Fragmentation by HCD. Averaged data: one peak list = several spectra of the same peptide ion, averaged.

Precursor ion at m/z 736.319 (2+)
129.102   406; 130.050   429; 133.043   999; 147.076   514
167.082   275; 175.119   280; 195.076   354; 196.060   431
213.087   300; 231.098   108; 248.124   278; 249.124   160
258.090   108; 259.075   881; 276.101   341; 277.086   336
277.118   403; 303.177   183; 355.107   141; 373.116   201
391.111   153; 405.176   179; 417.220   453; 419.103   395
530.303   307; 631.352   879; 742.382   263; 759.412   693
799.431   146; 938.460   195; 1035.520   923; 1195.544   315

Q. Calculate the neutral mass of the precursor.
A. It comes to 1470.623 Da, via (m/z − 1.00728) × 2.

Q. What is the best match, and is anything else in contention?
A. EM(+15.99)C(+57.02)PY(+15.99)QTLNQR
ID confidence: confident

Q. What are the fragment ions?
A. 133.043 (immonium C(cam)) | 175.119 (y1) | 213.087 (b2-CH4SO) | 249.124 (int PY(+15.99)-CO) | 258.090 (int C(+57.02)P) | 259.075 (b2-H2O) | 277.086 (b2) | 277.118 (int PY(+15.99)) | 303.177 (y2) | 373.116 (b3-CH4SO) | 405.176 (int PY(+15.99)Q) | 417.220 (y3) | 419.103 (b3-H2O) | 530.303 (y4) | 631.352 (y5) | 742.382 (y6-NH3) | 759.412 (y6) | 938.460 (y7) | 1035.520 (y8) | 1195.544 (y9)

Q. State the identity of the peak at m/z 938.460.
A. What appears at m/z 938.460 is y7, namely the last 7 residues (YQTLNQR), charge 1+.

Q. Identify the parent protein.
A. Ribosome modulation factor (rmf, P0AFW2), residues 27 to 37.

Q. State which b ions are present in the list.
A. b2.

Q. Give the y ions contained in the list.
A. y1, y2, y3, y4, y5, y6, y7, y8 and y9.